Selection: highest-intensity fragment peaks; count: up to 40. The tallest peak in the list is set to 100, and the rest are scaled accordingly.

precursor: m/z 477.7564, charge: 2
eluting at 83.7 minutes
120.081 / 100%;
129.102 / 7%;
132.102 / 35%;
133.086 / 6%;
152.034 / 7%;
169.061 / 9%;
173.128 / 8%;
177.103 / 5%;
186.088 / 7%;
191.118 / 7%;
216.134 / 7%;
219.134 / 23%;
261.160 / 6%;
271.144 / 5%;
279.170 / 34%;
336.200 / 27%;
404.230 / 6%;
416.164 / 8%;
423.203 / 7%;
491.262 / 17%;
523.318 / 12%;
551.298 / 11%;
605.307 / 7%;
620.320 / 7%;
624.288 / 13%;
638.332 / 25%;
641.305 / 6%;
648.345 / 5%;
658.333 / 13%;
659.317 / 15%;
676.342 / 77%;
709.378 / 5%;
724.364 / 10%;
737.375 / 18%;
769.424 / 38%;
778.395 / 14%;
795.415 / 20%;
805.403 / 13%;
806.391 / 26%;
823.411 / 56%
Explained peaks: 120.081 immonium F | 676.342 b7 | 823.411 b8 | 769.424 y7 | 132.102 y1 | 279.170 y2 | 806.391 b8-NH3 | 795.415 a8 | 659.317 b7-NH3 | 805.403 b8-H2O | 658.333 b7-H2O | 169.061 b2-NH3 | 186.088 b2 | 605.307 b6 | 423.203 GFAF internal | 216.134 SK internal | 261.160 y2-H2O | 404.230 KGFA internal | 648.345 a7
Proposed peptides:
1. GQSKGFAFI | 99%
Mods: none
Elemental formula: C45H67N11O12
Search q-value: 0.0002
Protein match: Eukaryotic translation initiation factor 3 subunit G (EIF3G, O75821)
Position in protein: 277-285
Precursor neutral mass: 953.498 Da

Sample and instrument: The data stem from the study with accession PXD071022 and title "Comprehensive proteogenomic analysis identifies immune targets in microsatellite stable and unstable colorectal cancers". In terms of species, the sample is from Homo sapiens. Sample details: material: primary tumor tissue (colon); clinical group: gastrointestinal stromal tumor; extract: HLA class I peptides (W6/32 immunoprecipitation). The experiment did not involve protease digestion of the sample. Spectrometer: Orbitrap Ascend.